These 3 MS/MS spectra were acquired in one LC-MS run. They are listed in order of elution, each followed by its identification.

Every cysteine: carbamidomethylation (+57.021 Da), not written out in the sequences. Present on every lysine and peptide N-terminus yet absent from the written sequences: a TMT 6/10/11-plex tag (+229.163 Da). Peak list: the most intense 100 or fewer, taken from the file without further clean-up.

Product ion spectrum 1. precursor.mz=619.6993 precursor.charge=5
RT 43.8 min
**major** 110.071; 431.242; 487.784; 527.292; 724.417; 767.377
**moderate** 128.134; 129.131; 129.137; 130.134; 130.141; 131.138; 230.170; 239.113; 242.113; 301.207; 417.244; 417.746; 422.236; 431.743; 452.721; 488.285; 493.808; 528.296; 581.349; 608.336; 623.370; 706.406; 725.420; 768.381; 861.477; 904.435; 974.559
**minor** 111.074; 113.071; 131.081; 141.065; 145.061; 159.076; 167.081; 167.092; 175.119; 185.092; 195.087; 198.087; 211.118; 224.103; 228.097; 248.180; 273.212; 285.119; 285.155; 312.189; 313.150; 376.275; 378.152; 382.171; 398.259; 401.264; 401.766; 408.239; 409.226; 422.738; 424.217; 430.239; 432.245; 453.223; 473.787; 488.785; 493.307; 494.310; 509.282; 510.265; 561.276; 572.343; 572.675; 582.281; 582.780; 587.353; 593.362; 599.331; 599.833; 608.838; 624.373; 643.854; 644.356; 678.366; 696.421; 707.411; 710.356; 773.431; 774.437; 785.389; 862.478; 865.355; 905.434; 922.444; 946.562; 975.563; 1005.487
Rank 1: APPQTHLPSGASSGTGSASATHGGGS[Phospho]PPGTR
Probability: 0.99
Alternatives: none in contention
PTMs: phosphorylation on S26
Molecular formula: C122[13C]4H202N40[15N]O48P
Theoretical neutral mass: 3093.4468 Da
Labelled peaks: imm. H (110.071), imm. H iso1 (111.074), reporter ion (128.134), reporter ion (129.131), reporter ion (129.137), reporter ion (130.134), reporter ion (130.141), internal AS-CO (131.081), reporter ion (131.138), internal AS-H2O (141.065), internal SG (145.061), internal AS (159.076), internal PS-H2O (167.081), internal HG-CO (167.092), y(1) (175.119), internal PS (185.092), internal HG (195.087), internal TH-CO (211.118), internal PSG-H2O (224.103), cleaved tag (230.170), internal TH (239.113), internal PSG (242.113), a(1) (273.212), b(1) (301.207), internal PSGA (313.150), b(2) (398.259), b(6)-H2O(2+) (422.236), b(6)-H2O(2+) iso1 (422.738), internal PPQT (424.217), y(4) (430.239), b(6)(2+) (431.242), b(6)(2+) iso1 (431.743), b(6)(2+) iso2 (432.245), y(10)-H3PO4(2+) (452.721), y(10)-H3PO4(2+) iso1 (453.223), b(7)(2+) (487.784), b(7)(2+) iso1 (488.285), b(7)(2+) iso2 (488.785), y(5)-H2O (509.282), y(5)-NH3 (510.265), y(5) (527.292), y(5) iso1 (528.296), internal PPQTH (561.276), y(13)-H3PO4(2+) (582.281), y(13)-H3PO4(2+) iso1 (582.780), b(10)-H2O(2+) (599.331), b(10)-H2O(2+) iso1 (599.833), b(10)(2+) (608.336), b(10)(2+) iso1 (608.838), b(4) (623.370), b(4) iso1 (624.373), b(11)(2+) (643.854), b(11)(2+) iso1 (644.356), b(12)-H2O(2+) (678.366), a(5) (696.421), b(5)-H2O (706.406), b(5)-H2O iso1 (707.411), y(8)-H3PO4 (710.356), b(5) (724.417), b(5) iso1 (725.420), y(9)-H3PO4 (767.377), y(9)-H3PO4 iso1 (768.381), b(6) (861.477), b(6) iso1 (862.478), y(9) (865.355), y(10)-H3PO4 (904.435), y(10)-H3PO4 iso1 (905.434), a(7) (946.562), b(7) (974.559), b(7) iso1 (975.563), y(11)-H3PO4 (1005.487)

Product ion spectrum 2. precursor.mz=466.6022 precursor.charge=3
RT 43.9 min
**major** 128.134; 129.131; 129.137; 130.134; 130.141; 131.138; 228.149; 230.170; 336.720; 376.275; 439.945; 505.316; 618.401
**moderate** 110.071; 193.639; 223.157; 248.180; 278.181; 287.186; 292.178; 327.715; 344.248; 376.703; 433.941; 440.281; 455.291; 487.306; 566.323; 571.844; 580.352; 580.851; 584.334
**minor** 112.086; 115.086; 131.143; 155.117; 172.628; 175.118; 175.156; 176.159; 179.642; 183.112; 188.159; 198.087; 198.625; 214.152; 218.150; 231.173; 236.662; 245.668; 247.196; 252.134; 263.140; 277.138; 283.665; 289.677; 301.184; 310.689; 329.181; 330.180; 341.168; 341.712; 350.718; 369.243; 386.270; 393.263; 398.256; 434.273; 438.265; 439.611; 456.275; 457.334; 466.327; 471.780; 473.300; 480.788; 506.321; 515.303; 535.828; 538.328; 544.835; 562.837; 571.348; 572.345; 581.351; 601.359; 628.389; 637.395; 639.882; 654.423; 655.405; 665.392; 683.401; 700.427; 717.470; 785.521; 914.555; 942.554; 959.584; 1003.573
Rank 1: RS[Phospho]QVIEK
Probability: 0.99
Alternatives: none in contention
PTMs: phosphorylation on S2
Molecular formula: C52[13C]8H107N14[15N]2O19P
Theoretical neutral mass: 1396.7845 Da
Labelled peaks: imm. R-NH3 (112.086), reporter ion (128.134), reporter ion (129.131), reporter ion (129.137), reporter ion (130.134), reporter ion (130.141), reporter ion (131.138), reporter ion (131.143), b(1)(2+) (193.639), b(2)-H3PO4(2+) (228.149), cleaved tag (230.170), cleaved tag iso1 (231.173), b(2)(2+) (277.138), b(3)-H3PO4(2+) (292.178), b(3)(2+) (341.168), b(4)-H3PO4(2+) (341.712), y(1) (376.275), b(1) (386.270), b(5)-H3PO4(2+) (398.256), p-H3PO4(3+) (433.941), p-H3PO4(3+) iso1 (434.273), b(2)-H3PO4 (455.291), y(2)-H2O (487.306), y(2) (505.316), y(2) iso1 (506.321), y(3) (618.401), y(4) (717.470), y(6)-H3PO4 (914.555)

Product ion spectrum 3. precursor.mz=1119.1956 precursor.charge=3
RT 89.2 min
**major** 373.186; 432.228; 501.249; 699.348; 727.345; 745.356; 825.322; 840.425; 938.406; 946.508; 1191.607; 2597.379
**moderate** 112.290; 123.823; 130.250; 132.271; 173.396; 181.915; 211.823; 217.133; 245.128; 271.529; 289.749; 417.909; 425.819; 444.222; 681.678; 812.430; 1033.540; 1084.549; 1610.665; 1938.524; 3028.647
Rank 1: SDS[Phospho]PEIPFQAAAGPSDGLDASSPGNSFVGLR
Probability: 0.90
Alternatives: none in contention
PTMs: phosphorylation on S3
Molecular formula: C139[13C]4H221N37[15N]O53P
Theoretical neutral mass: 3354.5608 Da
Labelled peaks: internal PF-CO (217.133), internal PF (245.128), internal PFQ (373.186), b(2) (432.228), internal PFQA (444.222), b(3)-H3PO4 (501.249), b(5)-H3PO4 (727.345), b(5) (825.322), b(6)-H3PO4 (840.425), b(6) (938.406), y(9) (946.508), y(10) (1033.540), b(8)-H3PO4 (1084.549), y(12) (1191.607)

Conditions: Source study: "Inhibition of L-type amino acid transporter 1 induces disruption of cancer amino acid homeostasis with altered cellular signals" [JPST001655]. Taxon: Homo sapiens. Phosphoproteomics of three human biliary tract cancer cell lines treated briefly with the LAT1 inhibitor JPH203 versus untreated controls. Cells were treated for 15 or 30 minutes to find immediate phosphorylation signaling changes. Sample details: material: biliary tract cancer cells; strain: KKU-100; time: 30 min; extract: Fe(III)-IMAC phosphopeptide enrichment. Protease used: trypsin. Acquisition instrument: Q Exactive.